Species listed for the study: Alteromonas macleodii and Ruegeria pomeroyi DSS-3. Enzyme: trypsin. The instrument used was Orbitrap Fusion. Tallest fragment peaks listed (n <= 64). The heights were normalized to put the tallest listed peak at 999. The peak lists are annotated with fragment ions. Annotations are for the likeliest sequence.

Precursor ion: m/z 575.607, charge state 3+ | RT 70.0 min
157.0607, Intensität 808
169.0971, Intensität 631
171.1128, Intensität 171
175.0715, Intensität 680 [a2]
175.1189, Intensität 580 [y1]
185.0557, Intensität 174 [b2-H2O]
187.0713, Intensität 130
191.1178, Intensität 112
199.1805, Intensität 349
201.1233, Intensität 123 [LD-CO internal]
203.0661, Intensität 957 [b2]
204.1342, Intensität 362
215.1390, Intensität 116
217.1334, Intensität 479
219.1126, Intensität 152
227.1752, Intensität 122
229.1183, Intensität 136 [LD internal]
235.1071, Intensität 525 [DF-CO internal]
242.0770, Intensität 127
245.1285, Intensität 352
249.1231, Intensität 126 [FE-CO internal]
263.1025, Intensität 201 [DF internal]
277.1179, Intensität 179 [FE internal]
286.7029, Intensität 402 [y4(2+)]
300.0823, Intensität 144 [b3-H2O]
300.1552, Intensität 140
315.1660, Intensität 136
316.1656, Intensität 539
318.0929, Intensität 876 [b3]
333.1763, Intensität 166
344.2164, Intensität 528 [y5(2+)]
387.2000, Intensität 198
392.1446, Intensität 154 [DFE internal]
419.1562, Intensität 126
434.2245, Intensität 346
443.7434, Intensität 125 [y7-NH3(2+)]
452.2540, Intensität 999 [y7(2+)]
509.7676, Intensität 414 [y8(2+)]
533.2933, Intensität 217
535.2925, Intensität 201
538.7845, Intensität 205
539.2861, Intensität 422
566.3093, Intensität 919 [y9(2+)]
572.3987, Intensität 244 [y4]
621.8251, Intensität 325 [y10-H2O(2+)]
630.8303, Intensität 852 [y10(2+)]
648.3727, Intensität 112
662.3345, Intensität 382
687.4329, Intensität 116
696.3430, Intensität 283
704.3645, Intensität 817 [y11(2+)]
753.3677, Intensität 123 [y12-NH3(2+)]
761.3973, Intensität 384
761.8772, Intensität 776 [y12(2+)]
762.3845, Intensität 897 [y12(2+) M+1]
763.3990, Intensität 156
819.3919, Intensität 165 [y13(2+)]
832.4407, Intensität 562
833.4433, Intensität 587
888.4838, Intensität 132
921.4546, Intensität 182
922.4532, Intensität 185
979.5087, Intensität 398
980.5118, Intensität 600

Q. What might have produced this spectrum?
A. SDDFELDTDDLKRR
Confidence: 99%

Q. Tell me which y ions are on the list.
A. y1, y4, y5, y7, y8, y9, y10, y11, y12 and y13.

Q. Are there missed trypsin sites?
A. 2, after K12 and R13.